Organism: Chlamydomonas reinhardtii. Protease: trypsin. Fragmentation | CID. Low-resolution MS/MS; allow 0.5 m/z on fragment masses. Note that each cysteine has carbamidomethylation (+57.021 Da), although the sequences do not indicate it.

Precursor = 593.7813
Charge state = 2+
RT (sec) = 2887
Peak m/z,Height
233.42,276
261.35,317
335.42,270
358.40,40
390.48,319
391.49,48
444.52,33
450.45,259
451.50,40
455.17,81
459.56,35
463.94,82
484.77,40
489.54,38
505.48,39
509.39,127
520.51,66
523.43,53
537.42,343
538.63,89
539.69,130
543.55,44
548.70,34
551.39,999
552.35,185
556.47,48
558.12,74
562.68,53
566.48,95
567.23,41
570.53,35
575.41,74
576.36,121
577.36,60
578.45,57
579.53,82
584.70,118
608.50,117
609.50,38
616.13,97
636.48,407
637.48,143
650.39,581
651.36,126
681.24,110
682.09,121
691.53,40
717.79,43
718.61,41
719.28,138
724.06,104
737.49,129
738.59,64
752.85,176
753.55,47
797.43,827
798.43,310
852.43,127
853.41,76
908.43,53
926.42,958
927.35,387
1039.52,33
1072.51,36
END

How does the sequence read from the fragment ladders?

Neutral precursor mass: 1185.548 Da, from m/z 593.7813 at charge 2+.

y ladder (C-terminus first), start = water + proton (19.018):
y2 335.42: +316.40 = possibly C(+57.02) + R
y3 450.45: +115.03 = D
y4 551.39: +100.94 = T
y5 650.39: +99.00 = V
y6 797.43: +147.04 = F
y7 926.42: +128.99 = E
y8 1039.52: +113.10 = L/I
Delta (MH+ - last y): 147.04 = F

b ions read from the N-terminal end; the starting point is a proton (1.007):
b2 261.35: +260.34 = possibly E + M, or F + L/I, or L/I + M(+15.99), or P + Y
b3 390.48: +129.13 = E
b4 537.42: +146.94 = F
b5 636.48: +99.06 = V
b6 737.49: +101.01 = T
b7 852.43: +114.94 = D
Step from the last b ion to MH+ less water: 316.11 = possibly C(+57.02) + R

That gives FLEFVTD(316.40 Da); these steps do not settle the rest. L is written for L/I.

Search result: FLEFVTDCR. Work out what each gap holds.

Gap 316.40 -> C(+57.02)R (316.132)
Total: 1185.549 Da calculated, 1185.548 Da from the precursor.

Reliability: 0.99
Matched peaks: 233.42 -> a2; 261.35 -> b2; 335.42 -> y2; 390.48 -> b3; 391.49 -> b3 M+1; 450.45 -> y3; 451.50 -> y3 M+1; 463.94 -> y7 2+; 509.39 -> a4; 537.42 -> b4; 551.39 -> y4; 552.35 -> y4 M+1; 584.70 -> precursor-H2O 2+; 608.50 -> a5; 636.48 -> b5; 637.48 -> b5 M+1; 650.39 -> y5; 651.36 -> y5 M+1; 737.49 -> b6; 738.59 -> b6 M+1; 797.43 -> y6; 798.43 -> y6 M+1; 852.43 -> b7; 853.41 -> b7 M+1; 908.43 -> y7-H2O; 926.42 -> y7; 927.35 -> y7 M+1; 1039.52 -> y8